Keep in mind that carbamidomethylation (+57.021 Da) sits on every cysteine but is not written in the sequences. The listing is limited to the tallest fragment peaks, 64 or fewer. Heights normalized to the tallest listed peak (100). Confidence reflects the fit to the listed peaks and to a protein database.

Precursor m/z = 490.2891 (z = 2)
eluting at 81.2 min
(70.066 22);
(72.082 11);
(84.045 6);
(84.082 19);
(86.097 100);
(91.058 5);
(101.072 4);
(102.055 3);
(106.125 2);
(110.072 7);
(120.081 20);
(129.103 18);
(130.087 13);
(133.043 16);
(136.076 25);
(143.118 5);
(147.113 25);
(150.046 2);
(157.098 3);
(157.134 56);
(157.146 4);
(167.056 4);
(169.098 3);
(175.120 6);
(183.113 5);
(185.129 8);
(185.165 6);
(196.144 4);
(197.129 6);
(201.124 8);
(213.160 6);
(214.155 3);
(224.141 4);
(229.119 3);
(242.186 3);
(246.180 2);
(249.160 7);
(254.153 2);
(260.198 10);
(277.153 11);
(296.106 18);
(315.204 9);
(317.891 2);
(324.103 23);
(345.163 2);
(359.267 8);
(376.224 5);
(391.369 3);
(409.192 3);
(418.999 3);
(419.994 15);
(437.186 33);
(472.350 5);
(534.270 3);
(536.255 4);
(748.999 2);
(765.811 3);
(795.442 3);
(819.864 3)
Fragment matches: y1 +K 147.113; y2 +L 260.198; y3 +V 359.267; y4 +L 472.350; y6 +CY 795.442; b2 +AL 185.129; b3 +C 345.163; y1-H2O 129.103; y1-NH3 130.087; y2-H2O 242.186; a2 157.134; internal LV-CO 185.165; internal LV 213.160; internal YL-CO 249.160; internal YL 277.153; internal CY-CO 296.106; internal CY 324.103; internal YLV 376.224; internal LCY 437.186; internal CYLV 536.255; immonium V 72.082; immonium K-NH3 84.082; immonium L/I 86.097; immonium C(cam) 133.043; immonium Y 136.076
Proposed sequence: ALCYLVLK
Match probability: 0.99
Mods: only the fixed ones
Molecular formula: C46H78N10O11S
Precursor error: +6.5 ppm
Explained intensity: 71%
Backbone bonds with an ion: 6 of 7
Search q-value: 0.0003
Species: Homo sapiens
Order not shown by the fragments: A1-L2

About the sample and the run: The sample under study is from Homo sapiens. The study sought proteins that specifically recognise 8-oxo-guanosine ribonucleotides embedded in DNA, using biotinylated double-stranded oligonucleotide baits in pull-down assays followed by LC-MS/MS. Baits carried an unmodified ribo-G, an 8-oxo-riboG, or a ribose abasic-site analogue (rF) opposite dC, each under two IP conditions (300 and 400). The sample: treatment: bait: dsDNA with 8-oxo-riboG. The digesting enzyme was trypsin. Which instrument and fragmentation? Q Exactive and HCD.